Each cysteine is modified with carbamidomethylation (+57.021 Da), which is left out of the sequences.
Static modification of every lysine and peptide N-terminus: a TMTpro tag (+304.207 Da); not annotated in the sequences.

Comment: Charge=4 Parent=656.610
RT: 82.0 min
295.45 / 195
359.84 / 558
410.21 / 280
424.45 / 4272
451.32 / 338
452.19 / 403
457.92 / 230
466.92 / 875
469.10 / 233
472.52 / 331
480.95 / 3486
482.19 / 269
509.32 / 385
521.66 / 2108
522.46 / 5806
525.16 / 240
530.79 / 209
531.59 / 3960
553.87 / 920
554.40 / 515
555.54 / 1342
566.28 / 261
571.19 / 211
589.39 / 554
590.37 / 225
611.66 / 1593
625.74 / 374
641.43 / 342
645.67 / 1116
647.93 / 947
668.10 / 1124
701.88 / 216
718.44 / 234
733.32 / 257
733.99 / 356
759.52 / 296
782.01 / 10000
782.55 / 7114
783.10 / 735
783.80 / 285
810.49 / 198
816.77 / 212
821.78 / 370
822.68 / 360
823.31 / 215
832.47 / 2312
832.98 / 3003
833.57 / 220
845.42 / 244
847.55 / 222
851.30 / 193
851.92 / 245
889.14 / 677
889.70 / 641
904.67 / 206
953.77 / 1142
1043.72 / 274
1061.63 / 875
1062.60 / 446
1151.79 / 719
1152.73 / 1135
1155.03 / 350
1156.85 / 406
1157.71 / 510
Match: FHEEITPMLDGITNNRK 99%
Modifications: only the fixed ones
Chemical formula: C103[13C]14H189N27[15N]4O34S
Share of listed intensity explained: 54%
Bonds covered: 9 of 16
Protein's organism: Mus musculus
Residues the ladder does not order: H2-E3, P7-M8, G11-R16
Explained peaks: {"424.45": "b4²⁺ or a1", "451.32": "y1", "452.19": "b1", "480.95": "b5²⁺", "521.66": "y11³⁺", "531.59": "b6²⁺", "553.87": "y7²⁺", "555.54": "y12³⁺", "611.66": "y8²⁺", "645.67": "b8²⁺", "668.10": "y9²⁺", "701.88": "b9²⁺", "718.44": "b3", "759.52": "b10²⁺", "782.01": "y11²⁺", "832.47": "y12²⁺", "847.55": "b4", "889.14": "y13²⁺", "953.77": "y14²⁺", "1061.63": "b6", "1062.60": "b6 13C"}

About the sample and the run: Derived from Mus musculus. The proteins were cleaved with trypsin. Spectra were acquired by CID fragmentation; the instrument was Orbitrap Eclipse. Fragments were measured at unit resolution, so match them within 0.5 m/z.